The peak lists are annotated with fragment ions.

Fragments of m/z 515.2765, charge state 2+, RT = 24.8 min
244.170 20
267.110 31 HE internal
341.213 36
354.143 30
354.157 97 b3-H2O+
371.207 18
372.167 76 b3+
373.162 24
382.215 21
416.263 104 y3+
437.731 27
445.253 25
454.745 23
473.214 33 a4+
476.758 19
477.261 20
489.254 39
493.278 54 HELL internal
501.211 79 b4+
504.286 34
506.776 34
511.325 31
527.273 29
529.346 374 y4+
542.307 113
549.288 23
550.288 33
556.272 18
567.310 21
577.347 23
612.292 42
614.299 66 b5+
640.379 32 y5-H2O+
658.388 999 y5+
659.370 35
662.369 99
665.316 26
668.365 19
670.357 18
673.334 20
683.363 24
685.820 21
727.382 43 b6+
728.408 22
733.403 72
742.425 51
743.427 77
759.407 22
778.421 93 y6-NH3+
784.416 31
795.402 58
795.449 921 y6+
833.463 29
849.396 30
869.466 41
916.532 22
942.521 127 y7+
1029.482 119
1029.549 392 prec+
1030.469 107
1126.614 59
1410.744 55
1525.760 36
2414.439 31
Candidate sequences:
1) SFHELLQR - 99%
Share of listed intensity explained: 66%
Bonds covered: 6 of 7
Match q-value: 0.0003

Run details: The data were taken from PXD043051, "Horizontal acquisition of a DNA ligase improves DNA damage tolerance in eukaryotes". The sample analysed here came from Adineta vaga. Digestion was done with trypsin. Analysis was carried out on timsTOF Pro.